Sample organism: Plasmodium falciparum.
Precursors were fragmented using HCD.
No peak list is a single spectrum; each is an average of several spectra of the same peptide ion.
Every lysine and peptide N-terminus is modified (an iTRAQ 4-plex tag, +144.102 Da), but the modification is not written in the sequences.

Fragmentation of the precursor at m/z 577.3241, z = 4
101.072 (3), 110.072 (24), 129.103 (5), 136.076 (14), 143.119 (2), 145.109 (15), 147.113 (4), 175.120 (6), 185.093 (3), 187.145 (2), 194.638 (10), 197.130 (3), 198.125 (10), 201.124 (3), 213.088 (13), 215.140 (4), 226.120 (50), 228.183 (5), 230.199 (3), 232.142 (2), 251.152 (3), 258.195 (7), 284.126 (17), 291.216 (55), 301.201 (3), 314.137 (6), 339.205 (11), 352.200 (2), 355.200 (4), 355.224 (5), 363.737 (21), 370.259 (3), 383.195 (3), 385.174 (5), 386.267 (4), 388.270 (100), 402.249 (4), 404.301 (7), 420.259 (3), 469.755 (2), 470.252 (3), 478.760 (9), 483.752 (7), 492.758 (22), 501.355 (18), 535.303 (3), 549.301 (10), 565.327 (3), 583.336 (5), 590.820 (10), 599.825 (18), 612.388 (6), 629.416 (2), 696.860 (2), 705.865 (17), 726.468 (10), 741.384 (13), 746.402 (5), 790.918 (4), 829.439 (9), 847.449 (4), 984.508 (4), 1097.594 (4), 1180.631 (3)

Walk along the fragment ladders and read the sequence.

A precursor at m/z 577.3241 with charge 4+ means a neutral mass of 2305.267 Da.

Beginning at water plus a proton (19.018), read the y ions from the C-terminus:
y1 291.216: +272.198 = K(+144.10)
y2 388.270: +97.054 = P
y3 501.355: +113.085 = L/I
y4 629.416: +128.061 = Q
y5 726.468: +97.052 = P
Last y ion to whole peptide (MH+): 1579.81 = a gap that this step does not resolve

Reading from the N-terminal end, the b series starts at a proton (1.007):
b1 232.142: +231.135 = S with the terminal +144.10
b3 470.252: +238.110 = a gap, perhaps H + T
b4 583.336: +113.084 = L/I
b5 746.402: +163.066 = Y
b6 847.449: +101.047 = T
b7 984.508: +137.059 = H
b8 1097.594: +113.086 = L/I

b 1097.594 plus y 726.468 differs from the neutral mass plus two protons by 483.22 = a gap that this step does not resolve

Result: S[gap 238.110]LYTHL[gap 483.22]PQLPK, incomplete where a mass is shown. L stands for leucine or isoleucine, which have the same mass.

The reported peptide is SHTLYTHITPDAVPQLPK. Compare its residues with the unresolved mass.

Gap 238.110 -> HT (238.107)
Gap 483.22 -> TPDAV (483.233)
Whole peptide: calculated 2305.267 Da, measured 2305.267.

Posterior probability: 99%
Fragment ions:
y1: 291.216
y2: 388.270
y2^2: 194.638
y3: 501.355
y4: 629.416
y5: 726.468
y5^2: 363.737
b1: 232.142
b3: 470.252
b4: 583.336
b5: 746.402
b6: 847.449
b7: 984.508
b7^2: 492.758
b8: 1097.594
b8^2: 549.301
b9^2: 599.825
b11^2: 705.865
b12^2: 741.384
b13^2: 790.918
y2-18: 370.259
y4-17: 612.388
y5-17^2: 355.224
b4-18: 565.327
b6-18: 829.439
b7-18^2: 483.752
b9-18: 1180.631
b9-18^2: 590.820
b11-18^2: 696.860
int PD-28: 185.093
int TL-28: 187.145
int VP: 197.130
int PQ-28: 198.125
int PD: 213.088
int TL: 215.140
int PQ: 226.120
int HI: 251.152
int PDA: 284.126
int TPD: 314.137
int PQL: 339.205
int HTL: 352.200
int PDAV: 383.195
int TPDA: 385.174
Q immonium: 101.072
H immonium: 110.072
Y immonium: 136.076
cleaved tag: 145.109